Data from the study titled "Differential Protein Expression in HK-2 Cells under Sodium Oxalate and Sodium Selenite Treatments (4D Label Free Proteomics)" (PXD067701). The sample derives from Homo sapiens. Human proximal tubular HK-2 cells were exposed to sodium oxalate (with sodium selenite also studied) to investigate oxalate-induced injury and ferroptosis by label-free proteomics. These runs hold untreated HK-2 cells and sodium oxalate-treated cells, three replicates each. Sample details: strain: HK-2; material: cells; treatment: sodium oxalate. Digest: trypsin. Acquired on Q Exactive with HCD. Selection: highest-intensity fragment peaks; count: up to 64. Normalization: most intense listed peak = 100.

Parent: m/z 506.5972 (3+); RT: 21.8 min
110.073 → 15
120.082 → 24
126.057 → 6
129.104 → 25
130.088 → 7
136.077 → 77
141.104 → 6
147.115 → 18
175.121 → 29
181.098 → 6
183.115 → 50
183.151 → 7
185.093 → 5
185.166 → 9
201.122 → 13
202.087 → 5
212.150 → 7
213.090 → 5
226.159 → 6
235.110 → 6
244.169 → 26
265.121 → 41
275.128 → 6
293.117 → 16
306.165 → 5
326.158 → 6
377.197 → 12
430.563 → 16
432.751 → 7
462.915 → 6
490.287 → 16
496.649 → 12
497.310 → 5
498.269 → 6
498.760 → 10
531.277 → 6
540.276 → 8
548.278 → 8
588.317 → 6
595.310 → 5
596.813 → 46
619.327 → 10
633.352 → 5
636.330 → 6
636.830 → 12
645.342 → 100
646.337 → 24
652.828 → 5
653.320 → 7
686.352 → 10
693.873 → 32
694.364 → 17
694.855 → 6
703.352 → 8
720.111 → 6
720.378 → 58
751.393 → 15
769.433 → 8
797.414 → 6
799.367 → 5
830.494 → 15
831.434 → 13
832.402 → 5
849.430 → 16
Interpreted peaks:
| m/z | ion |
|---|---|
| 175.121 | y1 |
| 306.165 | y2 |
| 751.393 | y7 |
| 548.278 | y10^2 |
| 596.813 | y11^2 |
| 645.342 | y12^2 |
| 430.563 | y12^3 |
| 693.873 | y13^2 |
| 462.915 | y13^3 |
| 326.158 | b3 |
| 540.276 | y5-NH3 |
| 636.830 | y12-NH3^2 |
Putative IDs:
* MPPPGMRPPPPGMR 99%
Modifications: none | Share of listed intensity explained: 29% | Bond coverage: 7 of 13 | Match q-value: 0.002 | Source protein: Small nuclear ribonucleoprotein-associated proteins B and B' (SNRPB, P14678) | Position in protein: 215-228 | Protein's organism: Homo sapiens | Observed mass: 1516.770 Da